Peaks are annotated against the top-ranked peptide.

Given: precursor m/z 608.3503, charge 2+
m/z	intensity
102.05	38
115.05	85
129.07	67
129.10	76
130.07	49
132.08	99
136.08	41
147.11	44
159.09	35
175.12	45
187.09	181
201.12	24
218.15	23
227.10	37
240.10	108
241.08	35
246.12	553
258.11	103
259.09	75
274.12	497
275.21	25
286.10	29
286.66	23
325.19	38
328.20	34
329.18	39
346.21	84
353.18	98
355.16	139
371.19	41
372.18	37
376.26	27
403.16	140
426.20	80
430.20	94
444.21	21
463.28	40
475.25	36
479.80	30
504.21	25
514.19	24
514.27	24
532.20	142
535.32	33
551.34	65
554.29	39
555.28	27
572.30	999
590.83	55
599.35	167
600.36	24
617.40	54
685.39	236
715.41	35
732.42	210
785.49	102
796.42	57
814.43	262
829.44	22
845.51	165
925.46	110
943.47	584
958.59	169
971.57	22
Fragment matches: a1 102.05, y1-H2O 129.10, y1 147.11, b2-H2O 240.10, b2-NH3 241.08, b2 258.11, y2 275.21, b3-H2O 353.18, b3 371.19, y3 376.26, y8^2+ 479.80, y9-NH3^2+ 535.32, prec-H2O^2+ 599.35, y5 617.40, y6 732.42, y7 845.51, y8 958.59
Assignment: EQLIDQLTKK
Reliability: 0.99
Alternatives: none found
Mods: none
Mass error: -0.8 ppm
Matched intensity: 21%
Backbone bonds with an ion: 7 of 9
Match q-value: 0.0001
From protein: DNA-directed RNA polymerase subunit beta (rpoB, B2UQY2)
Protein's organism: Akkermansia muciniphila
Measured neutral mass: 1214.686 Da
Residues whose order the peaks leave open: E1-Q2, Q6-L7
Likely co-fragmented peptide: SWEEIPEQAK [z=2] - y2 218.15, b2 274.12, y3 346.21, b3 403.16, y4 475.25, b4 532.20, y5 572.30, y6 685.39, y7 814.43, y8 943.47

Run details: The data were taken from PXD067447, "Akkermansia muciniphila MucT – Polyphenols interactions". Organism: Akkermansia muciniphila ATCC BAA-835. Conditions of this sample: strain: MucT (ATCC BAA-835); material: cells; medium: basal medium; treatment: vehicle control; time: 12 h. Digestion of the proteins employed trypsin. These are HCD spectra acquired on Orbitrap Exploris 480.